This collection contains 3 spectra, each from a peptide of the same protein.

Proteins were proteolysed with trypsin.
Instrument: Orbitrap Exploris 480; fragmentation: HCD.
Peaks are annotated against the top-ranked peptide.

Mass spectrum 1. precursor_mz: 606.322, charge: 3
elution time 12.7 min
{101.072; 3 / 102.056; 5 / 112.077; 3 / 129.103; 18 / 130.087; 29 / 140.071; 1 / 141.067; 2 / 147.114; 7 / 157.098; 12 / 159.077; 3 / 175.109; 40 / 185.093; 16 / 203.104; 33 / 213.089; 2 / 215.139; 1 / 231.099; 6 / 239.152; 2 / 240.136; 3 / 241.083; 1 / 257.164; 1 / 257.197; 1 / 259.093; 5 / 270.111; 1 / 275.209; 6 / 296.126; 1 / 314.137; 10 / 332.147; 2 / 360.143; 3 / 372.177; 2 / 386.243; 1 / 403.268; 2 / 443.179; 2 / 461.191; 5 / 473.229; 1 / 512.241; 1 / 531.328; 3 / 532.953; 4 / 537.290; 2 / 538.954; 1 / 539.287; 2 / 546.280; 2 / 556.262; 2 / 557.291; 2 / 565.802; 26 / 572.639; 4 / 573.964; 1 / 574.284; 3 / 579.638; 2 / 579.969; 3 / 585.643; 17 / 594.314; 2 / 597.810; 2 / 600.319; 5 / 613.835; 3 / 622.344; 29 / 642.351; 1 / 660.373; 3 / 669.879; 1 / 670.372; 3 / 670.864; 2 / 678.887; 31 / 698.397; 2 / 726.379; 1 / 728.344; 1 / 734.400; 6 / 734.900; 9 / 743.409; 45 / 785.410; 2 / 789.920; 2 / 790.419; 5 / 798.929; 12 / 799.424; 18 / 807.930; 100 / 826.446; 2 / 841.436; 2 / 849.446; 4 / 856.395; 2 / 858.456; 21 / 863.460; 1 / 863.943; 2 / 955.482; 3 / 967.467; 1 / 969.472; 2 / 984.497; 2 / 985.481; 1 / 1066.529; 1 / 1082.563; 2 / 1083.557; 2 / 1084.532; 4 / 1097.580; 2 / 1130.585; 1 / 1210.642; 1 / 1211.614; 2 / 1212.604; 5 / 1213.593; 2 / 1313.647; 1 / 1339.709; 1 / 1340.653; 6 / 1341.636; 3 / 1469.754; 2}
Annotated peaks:
- Q immonium, 101.07
- E immonium, 102.06
- y1-H2O, 129.10
- y1-NH3, 130.09
- y1, 147.11
- a2, 175.11
- b2-H2O, 185.09
- b2, 203.10
- internal TE-H2O, 213.09
- internal TE, 231.10
- internal EE-H2O, 241.08
- internal QK, 257.16
- y2-H2O, 257.20
- internal EE, 259.09
- y2, 275.21
- b3-H2O, 314.14
- b3, 332.15
- internal TEE, 360.14
- internal EEL, 372.18
- y3-NH3, 386.24
- y3, 403.27
- b4-H2O, 443.18
- b4, 461.19
- internal TEEL, 473.23
- y4, 531.33
- y8 2+, 537.29
- y13 3+, 538.95
- y13 3+ isotope, 539.29
- b5-H2O, 556.26
- y9-NH3 2+, 557.29
- y9 2+, 565.80
- y14 3+, 572.64
- precursor-H2O 3+, 600.32
- y10-NH3 2+, 613.84
- y10 2+, 622.34
- y5, 660.37
- y11-H2O 2+, 669.88
- y11-NH3 2+, 670.37
- y11 2+, 678.89
- y12-H2O 2+, 734.40
- y12-NH3 2+, 734.90
- y12 2+, 743.41
- y13-H2O 2+, 798.93
- y13-NH3 2+, 799.42
- y13 2+, 807.93
- y14-H2O 2+, 849.45
- y14 2+, 858.46
Suggested sequence: TTEELLGRQEEQQKK
Confidence: firm

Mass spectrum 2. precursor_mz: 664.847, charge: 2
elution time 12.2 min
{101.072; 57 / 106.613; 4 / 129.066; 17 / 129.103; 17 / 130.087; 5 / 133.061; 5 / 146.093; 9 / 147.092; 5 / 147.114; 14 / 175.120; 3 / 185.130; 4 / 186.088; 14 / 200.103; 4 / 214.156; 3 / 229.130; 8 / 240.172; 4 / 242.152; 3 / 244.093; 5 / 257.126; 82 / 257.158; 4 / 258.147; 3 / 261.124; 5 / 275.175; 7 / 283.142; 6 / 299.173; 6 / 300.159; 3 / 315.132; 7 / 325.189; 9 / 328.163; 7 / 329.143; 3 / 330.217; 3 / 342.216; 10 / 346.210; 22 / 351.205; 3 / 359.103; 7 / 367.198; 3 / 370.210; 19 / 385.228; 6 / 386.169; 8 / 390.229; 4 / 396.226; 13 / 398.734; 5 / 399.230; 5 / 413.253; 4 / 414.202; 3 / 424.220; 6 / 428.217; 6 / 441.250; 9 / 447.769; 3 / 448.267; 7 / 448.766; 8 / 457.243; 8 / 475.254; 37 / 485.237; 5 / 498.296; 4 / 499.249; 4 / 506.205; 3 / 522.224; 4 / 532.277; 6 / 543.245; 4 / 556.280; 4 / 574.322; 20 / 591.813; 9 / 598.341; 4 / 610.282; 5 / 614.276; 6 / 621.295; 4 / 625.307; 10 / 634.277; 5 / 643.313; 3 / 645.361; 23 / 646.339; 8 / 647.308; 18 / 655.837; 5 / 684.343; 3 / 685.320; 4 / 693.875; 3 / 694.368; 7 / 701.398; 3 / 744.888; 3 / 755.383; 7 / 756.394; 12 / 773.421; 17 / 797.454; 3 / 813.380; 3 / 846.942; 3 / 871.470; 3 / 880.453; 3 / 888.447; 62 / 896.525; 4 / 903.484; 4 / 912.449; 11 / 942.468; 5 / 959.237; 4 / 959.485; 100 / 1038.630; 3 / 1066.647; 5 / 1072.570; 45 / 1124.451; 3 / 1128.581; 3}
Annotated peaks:
- a2, 101.07
- b2, 129.07
- y1-H2O, 129.10
- y1-NH3, 130.09
- y1, 147.11
- internal LA, 185.13
- internal GQ, 186.09
- internal QA, 200.10
- internal QL-CO, 214.16
- a3, 229.13
- internal QL, 242.15
- internal DQ, 244.09
- b3, 257.13
- y2-NH3, 258.15
- y2, 275.18
- internal GQL, 299.17
- internal LAD, 300.16
- internal ADQ, 315.13
- a4, 342.22
- y3, 346.21
- b4, 370.21
- internal ADQA, 386.17
- a5, 413.25
- internal DQAV, 414.20
- b5-NH3, 424.22
- internal QLAD, 428.22
- b5, 441.25
- y4-H2O, 457.24
- y4, 475.25
- b6, 556.28
- y5, 574.32
- y11-H2O 2+, 591.81
- y6, 645.36
- precursor-H2O 2+, 655.84
- y7-NH3, 756.39
- y7, 773.42
- y8, 888.45
- y9, 959.49
- y10, 1072.57
Suggested sequence: AGQLADQAVEAQK
Confidence: firm

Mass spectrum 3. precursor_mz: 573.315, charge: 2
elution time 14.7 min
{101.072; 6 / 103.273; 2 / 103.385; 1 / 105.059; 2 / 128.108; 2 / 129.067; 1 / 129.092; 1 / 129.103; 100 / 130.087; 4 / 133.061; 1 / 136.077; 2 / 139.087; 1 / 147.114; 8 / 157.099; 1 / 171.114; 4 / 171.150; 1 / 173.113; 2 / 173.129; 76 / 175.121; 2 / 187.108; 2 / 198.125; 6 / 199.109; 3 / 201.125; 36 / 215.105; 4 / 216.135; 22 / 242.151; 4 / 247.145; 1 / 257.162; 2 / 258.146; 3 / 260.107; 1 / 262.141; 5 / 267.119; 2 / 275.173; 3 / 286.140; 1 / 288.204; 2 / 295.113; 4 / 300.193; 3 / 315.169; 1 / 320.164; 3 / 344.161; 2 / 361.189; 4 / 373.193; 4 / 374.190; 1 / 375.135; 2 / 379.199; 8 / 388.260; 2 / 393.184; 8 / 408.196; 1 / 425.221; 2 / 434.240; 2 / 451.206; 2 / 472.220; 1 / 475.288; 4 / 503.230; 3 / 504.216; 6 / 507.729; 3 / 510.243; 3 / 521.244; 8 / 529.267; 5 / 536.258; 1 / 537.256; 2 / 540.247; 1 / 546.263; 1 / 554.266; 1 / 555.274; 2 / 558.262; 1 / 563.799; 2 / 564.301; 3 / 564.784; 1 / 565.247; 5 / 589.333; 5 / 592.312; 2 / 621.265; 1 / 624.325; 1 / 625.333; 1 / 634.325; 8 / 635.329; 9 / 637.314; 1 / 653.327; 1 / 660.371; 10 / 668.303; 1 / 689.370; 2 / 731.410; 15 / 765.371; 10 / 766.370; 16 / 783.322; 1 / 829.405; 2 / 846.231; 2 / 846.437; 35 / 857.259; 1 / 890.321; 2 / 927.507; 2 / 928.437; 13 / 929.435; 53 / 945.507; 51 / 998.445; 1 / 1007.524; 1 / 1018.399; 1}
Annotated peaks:
- Q immonium, 101.07
- y1-H2O, 129.10
- y1-NH3, 130.09
- y1, 147.11
- a2, 173.13
- b2, 201.13
- y2-H2O, 257.16
- y2-NH3, 258.15
- y2, 275.17
- internal VDA, 286.14
- b3, 300.19
- internal NSL, 315.17
- internal AANS, 344.16
- y3, 388.26
- y4, 475.29
- y5, 589.33
- b7-H2O, 653.33
- y6, 660.37
- y7, 731.41
- y8-NH3, 829.41
- y8, 846.44
- y9, 945.51
Suggested sequence: TVVDAANSLQK
Confidence: firm
Probably co-isolated: SKYMIQMDK, charge 2, m/z 572.28; its peaks: b2 216.14, y2 262.14, b3 379.20, y3 393.18, b4 510.24, y4 521.24, y5 634.33, y6 765.37, y7 928.44

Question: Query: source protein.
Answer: Methyl-accepting chemotaxis protein (C3Y92_08820, A0A4P6HJM6, Solidesulfovibrio carbinolicus).

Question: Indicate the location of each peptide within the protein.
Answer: TVVDAANSLQK (132-142), TTEELLGRQEEQQKK (143-157), AGQLADQAVEAQK (270-282).

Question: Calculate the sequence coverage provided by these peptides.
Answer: Residue count: 39 covered of 697 total (6%).